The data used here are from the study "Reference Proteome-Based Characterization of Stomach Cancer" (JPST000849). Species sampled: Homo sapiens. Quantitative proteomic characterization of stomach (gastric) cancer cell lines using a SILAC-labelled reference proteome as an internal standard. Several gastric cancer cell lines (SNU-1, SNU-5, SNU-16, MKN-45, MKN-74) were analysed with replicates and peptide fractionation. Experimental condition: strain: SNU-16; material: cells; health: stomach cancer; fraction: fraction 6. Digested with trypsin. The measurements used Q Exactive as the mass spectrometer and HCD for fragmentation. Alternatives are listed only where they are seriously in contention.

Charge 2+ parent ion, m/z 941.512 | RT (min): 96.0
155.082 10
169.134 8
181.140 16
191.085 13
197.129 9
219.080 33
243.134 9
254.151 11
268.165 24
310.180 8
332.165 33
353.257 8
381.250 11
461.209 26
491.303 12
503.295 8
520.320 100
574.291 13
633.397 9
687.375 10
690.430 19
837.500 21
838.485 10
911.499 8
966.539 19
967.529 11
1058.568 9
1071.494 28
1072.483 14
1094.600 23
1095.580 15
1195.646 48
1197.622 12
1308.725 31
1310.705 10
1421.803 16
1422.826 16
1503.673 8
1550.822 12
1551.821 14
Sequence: M(ox)ALELLTQEFGIPIER(+6)
Confidence: secure, 99%
Competing matches: none
Chemical formula: C78[13C]6H138N20O26S; Monoisotopic mass: 1881.0013 Da; Share of listed intensity explained: 70%; Species: Homo sapiens
Fragment annotation: y1 at 181.140; y2 at 310.180; y4 at 520.320; y5 at 633.397; y6 at 690.430; y7 at 837.500; y8 at 966.539; y9 at 1094.600; y10 at 1195.646; y11 at 1308.725; y12 at 1421.803; b2 at 219.080; b3 at 332.165; b4 at 461.209; b5 at 574.291; b6 at 687.375; y4-NH3 at 503.295; b2-CH4SO at 155.082; b3-CH4SO at 268.165; a2 at 191.085; int. LE at 243.134; int. GIPI at 381.250